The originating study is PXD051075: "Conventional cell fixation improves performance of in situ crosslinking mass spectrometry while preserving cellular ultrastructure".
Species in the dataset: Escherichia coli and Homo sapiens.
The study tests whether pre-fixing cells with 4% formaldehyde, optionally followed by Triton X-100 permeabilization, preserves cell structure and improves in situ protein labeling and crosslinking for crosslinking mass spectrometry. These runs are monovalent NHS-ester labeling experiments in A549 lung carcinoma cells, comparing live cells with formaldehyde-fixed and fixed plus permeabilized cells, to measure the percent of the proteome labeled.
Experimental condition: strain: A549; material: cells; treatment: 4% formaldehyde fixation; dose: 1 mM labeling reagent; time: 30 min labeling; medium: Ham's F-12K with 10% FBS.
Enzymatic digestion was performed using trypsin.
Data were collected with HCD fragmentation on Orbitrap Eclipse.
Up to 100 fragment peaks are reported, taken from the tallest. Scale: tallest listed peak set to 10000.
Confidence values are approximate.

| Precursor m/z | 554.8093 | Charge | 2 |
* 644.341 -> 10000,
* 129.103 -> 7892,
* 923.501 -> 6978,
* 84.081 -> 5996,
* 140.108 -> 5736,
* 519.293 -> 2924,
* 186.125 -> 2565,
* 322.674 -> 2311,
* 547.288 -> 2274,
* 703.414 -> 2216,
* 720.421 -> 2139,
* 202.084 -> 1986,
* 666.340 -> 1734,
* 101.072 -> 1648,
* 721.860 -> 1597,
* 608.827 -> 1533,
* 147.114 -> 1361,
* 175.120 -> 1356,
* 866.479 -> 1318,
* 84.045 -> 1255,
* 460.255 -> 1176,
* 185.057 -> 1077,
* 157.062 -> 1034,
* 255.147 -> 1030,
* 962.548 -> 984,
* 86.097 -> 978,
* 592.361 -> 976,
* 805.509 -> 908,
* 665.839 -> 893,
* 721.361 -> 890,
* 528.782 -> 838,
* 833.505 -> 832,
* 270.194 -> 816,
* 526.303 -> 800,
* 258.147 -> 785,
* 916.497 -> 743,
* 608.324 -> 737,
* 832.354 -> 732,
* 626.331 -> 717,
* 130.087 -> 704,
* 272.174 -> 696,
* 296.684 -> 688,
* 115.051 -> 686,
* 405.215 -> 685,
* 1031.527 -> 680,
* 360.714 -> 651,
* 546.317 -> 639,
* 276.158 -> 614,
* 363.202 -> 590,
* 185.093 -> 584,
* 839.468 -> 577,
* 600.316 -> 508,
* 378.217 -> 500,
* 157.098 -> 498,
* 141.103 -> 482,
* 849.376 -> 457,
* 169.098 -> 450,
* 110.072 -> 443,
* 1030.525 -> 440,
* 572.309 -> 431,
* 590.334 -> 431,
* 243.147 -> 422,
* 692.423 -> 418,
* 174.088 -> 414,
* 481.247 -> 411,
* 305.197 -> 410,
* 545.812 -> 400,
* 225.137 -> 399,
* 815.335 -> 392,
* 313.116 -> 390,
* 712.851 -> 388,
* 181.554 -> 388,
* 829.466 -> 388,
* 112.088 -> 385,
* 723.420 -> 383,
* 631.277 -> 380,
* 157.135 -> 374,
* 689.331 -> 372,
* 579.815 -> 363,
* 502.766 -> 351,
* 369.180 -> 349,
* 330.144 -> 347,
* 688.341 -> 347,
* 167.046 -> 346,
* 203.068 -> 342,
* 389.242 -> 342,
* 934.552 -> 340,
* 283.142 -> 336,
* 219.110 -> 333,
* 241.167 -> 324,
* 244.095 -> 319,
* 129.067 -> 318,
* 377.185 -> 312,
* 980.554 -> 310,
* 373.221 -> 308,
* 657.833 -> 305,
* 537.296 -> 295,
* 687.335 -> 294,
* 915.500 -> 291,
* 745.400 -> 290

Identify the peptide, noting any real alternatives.
GKGYK(prop)GVTSR
Conf.: high, 90%

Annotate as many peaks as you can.
84.081 (immonium K-NH3), 112.088 (immonium R-NH3), 169.098 (b2-NH3), 175.120 (y1), 186.125 (b2), 225.137 (b3-H2O), 243.147 (b3), 258.147 (internal-GVT), 363.202 (y3), 405.215 (internal-GYK(prop)), 519.293 (y5), 526.303 (y9 2+), 545.812 (p-H2O 2+), 590.334 (b5), 703.414 (y6), 829.466 (b8-H2O), 866.479 (y7), 916.497 (b9-H2O), 923.501 (y8)

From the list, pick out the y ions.
y1, y3, y5, y6, y7, y8 and y9.